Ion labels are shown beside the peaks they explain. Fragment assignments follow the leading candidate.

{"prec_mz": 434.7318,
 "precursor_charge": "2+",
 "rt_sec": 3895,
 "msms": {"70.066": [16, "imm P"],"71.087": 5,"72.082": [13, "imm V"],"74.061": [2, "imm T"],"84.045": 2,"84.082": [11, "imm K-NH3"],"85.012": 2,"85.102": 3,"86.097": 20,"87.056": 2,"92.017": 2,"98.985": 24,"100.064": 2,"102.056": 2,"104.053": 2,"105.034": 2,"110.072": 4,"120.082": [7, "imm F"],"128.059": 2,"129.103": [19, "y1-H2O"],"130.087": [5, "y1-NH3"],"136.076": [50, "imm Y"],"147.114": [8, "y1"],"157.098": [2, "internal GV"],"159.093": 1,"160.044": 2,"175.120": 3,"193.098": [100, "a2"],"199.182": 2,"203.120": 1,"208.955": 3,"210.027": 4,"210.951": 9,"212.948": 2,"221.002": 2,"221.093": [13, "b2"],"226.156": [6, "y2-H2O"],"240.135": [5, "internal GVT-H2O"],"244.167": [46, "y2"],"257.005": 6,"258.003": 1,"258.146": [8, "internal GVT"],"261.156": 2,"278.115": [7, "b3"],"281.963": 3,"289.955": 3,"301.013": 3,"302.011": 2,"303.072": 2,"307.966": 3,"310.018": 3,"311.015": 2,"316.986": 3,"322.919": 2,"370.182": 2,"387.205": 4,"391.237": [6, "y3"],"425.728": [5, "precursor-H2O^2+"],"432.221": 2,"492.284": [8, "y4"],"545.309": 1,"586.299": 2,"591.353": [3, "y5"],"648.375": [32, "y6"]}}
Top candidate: GYGVTFPK (0.99)
PTMs: none
Elemental formula: C42H61N9O11
Calculated mass: 867.4491 Da
Intensity explained: 72%
Bonds covered: 6 of 7
Precursor neutral mass: 867.449 Da
Residues whose order the peaks leave open: G1-Y2

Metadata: Digested with trypsin. These spectra were measured on Q Exactive.